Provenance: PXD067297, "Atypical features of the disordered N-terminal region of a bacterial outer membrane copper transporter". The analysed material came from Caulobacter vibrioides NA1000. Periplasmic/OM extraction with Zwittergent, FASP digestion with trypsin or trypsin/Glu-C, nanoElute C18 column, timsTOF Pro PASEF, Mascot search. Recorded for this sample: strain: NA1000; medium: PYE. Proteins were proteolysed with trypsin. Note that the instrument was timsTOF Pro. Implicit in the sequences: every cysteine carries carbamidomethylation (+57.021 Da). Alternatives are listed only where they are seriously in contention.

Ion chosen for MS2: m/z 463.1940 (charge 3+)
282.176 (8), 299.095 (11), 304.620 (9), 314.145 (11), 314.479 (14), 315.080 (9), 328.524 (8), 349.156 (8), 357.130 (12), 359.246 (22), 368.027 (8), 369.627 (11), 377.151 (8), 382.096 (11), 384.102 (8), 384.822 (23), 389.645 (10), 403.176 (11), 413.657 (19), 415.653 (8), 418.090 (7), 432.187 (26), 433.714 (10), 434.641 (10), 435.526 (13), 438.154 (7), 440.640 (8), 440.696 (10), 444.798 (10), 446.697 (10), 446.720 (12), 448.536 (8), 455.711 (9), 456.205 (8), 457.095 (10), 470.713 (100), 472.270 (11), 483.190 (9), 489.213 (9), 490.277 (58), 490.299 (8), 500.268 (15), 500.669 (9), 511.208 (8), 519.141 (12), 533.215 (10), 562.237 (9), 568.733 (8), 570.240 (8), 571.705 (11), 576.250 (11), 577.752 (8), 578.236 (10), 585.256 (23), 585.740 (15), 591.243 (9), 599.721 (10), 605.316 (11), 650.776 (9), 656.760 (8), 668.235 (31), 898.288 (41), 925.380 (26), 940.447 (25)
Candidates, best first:
1. SMNDPLSDMIAR and a calcium ion in place of two protons (+37.947 Da), position not fixed by the fragments | 40%
Neutral mass: 1386.560 Da
Fragment annotation:
m/z 359.246: y3
m/z 472.270: y4-H2O
m/z 490.277: y4
m/z 576.250: y10-H2O++
m/z 585.256: y10++
m/z 605.316: y5
m/z 650.776: y11++
m/z 898.288: b8